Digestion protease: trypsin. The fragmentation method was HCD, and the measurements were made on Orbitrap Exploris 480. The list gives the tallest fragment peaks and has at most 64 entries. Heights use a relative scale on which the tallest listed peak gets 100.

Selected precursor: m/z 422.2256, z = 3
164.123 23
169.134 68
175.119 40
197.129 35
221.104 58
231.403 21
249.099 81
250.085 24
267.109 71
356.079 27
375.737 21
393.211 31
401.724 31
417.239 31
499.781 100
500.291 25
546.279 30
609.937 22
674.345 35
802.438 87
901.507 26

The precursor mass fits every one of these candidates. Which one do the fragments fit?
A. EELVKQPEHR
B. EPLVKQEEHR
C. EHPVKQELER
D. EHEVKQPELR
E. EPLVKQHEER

Answer C: EHPVKQELER. Matched b and y ions per candidate: 1 for A, 1 for B, 9 for C, 4 for D and 1 for E.

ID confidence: 0.99
Fragment annotation: y1 (175.119); y3 (417.239); y4 (546.279); y5 (674.345); y6 (802.438); y6 2+ (401.724); y7 (901.507); y8 2+ (499.781); b2 (267.109); y6-NH3 2+ (393.211); b2-H2O (249.099); internal PV-CO (169.134); internal PV (197.129)